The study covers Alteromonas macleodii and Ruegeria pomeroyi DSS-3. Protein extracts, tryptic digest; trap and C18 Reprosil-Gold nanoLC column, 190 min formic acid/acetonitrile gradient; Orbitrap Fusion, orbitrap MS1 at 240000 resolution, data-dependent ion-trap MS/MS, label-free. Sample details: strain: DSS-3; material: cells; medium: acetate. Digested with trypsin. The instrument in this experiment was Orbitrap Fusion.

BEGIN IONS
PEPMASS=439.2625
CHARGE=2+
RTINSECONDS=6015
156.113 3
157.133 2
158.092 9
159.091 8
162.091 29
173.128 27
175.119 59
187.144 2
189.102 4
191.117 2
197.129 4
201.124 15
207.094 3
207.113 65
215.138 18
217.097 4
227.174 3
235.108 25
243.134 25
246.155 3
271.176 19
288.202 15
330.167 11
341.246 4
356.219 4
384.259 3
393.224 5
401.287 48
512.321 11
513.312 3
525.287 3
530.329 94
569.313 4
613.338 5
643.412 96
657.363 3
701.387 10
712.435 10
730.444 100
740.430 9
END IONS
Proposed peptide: FSIEILR
Match confidence: 99%
Modifications: none
Calculated monoisotopic mass: 876.5069 Da
Intensity explained: 86%
Cleavages seen: 6 of 6
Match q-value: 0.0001
Protein's organism: Ruegeria pomeroyi
Residues whose order the peaks leave open: none
Assigned peaks: 158.092 -> y1-NH3, 173.128 -> internal SI-CO, 175.119 -> y1, 201.124 -> internal SI, 207.113 -> a2, 215.138 -> internal IE-CO, 217.097 -> b2-H2O, 227.174 -> internal IL, 235.108 -> b2, 243.134 -> internal IE, 271.176 -> y2-NH3, 288.202 -> y2, 330.167 -> internal SIE, 356.219 -> internal IEI, 384.259 -> y3-NH3, 401.287 -> y3, 512.321 -> y4-H2O, 530.329 -> y4, 643.412 -> y5, 712.435 -> y6-H2O, 730.444 -> y6